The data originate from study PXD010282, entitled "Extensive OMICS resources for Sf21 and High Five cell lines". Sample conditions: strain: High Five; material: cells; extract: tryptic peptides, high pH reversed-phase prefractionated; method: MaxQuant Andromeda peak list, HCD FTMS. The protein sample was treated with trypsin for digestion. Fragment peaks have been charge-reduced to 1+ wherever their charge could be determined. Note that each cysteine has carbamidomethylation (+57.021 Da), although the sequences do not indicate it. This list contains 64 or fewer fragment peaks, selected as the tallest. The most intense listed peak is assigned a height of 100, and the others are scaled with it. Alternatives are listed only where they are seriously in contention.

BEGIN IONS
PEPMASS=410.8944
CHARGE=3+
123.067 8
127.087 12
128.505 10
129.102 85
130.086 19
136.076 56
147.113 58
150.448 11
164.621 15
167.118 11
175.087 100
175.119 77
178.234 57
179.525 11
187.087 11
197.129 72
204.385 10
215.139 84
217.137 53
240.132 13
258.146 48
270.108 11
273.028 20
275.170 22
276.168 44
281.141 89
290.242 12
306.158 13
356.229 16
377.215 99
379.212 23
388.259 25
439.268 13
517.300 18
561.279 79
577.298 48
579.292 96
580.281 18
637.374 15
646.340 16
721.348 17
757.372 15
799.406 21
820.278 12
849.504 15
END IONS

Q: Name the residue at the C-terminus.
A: Lysine (K)

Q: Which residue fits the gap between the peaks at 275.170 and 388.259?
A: The residue matching the gap of 113.089 is leucine or isoleucine (L/I), residue mass 113.084.

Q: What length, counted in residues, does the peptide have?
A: 10 residues in total.

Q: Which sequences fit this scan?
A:
#1 KNITQEELQK, probability 0.99

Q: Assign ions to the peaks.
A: 147.113 [y1]; 275.170 [y2]; 388.259 [y3]; 517.300 [y4]; 646.340 [y5]; 356.229 [b3]; 129.102 [y1-H2O]; 130.086 [y1-NH3]; 258.146 [y2-NH3]; 757.372 [y6-NH3]; 439.268 [b4-H2O]